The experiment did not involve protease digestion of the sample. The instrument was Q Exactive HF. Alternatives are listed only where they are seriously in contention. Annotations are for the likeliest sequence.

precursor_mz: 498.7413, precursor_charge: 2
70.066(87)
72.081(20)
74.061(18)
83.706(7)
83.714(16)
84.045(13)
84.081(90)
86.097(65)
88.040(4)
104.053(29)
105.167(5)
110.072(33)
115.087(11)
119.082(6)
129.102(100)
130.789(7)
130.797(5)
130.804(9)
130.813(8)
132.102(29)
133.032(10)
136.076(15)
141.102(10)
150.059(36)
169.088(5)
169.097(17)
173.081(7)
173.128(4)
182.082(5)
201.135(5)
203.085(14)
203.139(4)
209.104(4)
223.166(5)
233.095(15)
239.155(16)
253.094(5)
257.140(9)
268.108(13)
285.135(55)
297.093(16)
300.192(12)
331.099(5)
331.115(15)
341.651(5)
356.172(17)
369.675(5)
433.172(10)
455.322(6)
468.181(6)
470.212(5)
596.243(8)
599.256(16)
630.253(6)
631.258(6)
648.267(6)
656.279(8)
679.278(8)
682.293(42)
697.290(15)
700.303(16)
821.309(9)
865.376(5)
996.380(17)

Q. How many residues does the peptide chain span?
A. The peptide is 9 residues long.

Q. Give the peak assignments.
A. {"y1": 132.102, "y2": 203.139, "y3": 300.192, "b5": 596.243, "b6": 697.290, "b8": 865.376, "b6-H2O": 679.278, "a1": 74.061, "internal DHNT": 468.181, "Imm-P": 70.066, "Imm-Q-NH3": 84.045, "Imm-L/I": 86.097, "Imm-D": 88.040, "Imm-H": 110.072}

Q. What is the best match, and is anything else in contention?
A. TQDHNTPAL (secure, 98%)
Likely also present: FHAGGETM[Oxidation]M (2+, m/z 498.70): y1 150.059, b2 285.135, y2 297.093, b3 356.172, b5 470.212, b6 599.256, b7 700.303